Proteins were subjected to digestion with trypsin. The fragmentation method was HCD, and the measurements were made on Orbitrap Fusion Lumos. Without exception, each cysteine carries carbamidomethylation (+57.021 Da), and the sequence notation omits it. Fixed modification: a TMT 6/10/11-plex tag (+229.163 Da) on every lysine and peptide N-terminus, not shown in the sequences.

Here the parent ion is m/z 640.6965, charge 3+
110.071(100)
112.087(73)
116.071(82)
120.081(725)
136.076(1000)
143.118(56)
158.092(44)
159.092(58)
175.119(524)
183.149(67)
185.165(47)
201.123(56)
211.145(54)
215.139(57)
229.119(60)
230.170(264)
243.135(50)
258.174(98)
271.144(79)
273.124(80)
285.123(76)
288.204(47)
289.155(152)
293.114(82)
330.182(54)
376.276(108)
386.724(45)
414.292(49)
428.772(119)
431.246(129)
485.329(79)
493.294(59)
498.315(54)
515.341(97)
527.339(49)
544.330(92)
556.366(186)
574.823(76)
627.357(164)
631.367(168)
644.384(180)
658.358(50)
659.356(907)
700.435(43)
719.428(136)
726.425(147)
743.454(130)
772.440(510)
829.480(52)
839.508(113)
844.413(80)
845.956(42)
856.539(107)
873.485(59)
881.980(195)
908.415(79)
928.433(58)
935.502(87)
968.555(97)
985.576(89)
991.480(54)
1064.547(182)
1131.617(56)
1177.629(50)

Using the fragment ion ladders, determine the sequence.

The precursor sits at m/z 640.6965 with charge 3+, so the neutral mass is 1919.068 Da.

y series, read from the C-terminus, starting from water plus a proton (19.018):
y1 175.119: +156.101 = R
y? 515.341: +340.222 = a stretch that the mass alone does not identify
y? 644.384: +129.043 = E
y? 743.454: +99.070 = V
y? 856.539: +113.085 = L/I
y? 985.576: +129.037 = E
Intact peptide (MH+) less the final y ion: 934.50 = a stretch that the mass alone does not identify

b-ion ladder, read starting at the N-terminus, from a single proton (1.007):
b? 431.246: +430.239 = tentatively N + S, after taking off the terminal +229.16, order unknown
b? 544.330: +113.084 = L/I
b? 659.356: +115.026 = D
b? 772.440: +113.084 = L/I
b? 935.502: +163.062 = Y
b? 1064.547: +129.045 = E
b? 1177.629: +113.082 = L/I

From these steps alone: (430.239 Da)LDLYELVE(340.222 Da)R. L stands for leucine or isoleucine, which have the same mass.

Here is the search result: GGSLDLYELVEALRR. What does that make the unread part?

- [TMT6plex]-GGS: calculated 430.238, observed 430.239
- ALR: calculated 340.222, observed 340.222
Whole peptide: calculated 1919.068 Da, measured 1919.068.

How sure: 0.99
Annotation: imm R-NH3 = 112.087 | imm Y = 136.076 | y1-NH3 = 158.092 | y1 = 175.119 | SL internal = 201.123 | EL-CO internal = 215.139 | LD internal = 229.119 | tag ion = 230.170 | EL internal = 243.135 | y4^2 = 258.174 | YE internal = 293.114 | y7^2 = 428.772 | b3 = 431.246 | y8^2 = 493.294 | y4-NH3 = 498.315 | y4 = 515.341 | b4 = 544.330 | y9^2 = 574.823 | y5-NH3 = 627.357 | y10^2 = 631.367 | y5 = 644.384 | b5 = 659.356 | y6-NH3 = 726.425 | y6 = 743.454 | b6 = 772.440 | y7-NH3 = 839.508 | y7 = 856.539 | b14^2 = 873.485 | b7 = 935.502 | y8-NH3 = 968.555 | y8 = 985.576 | b8 = 1064.547 | y9-NH3 = 1131.617 | b9 = 1177.629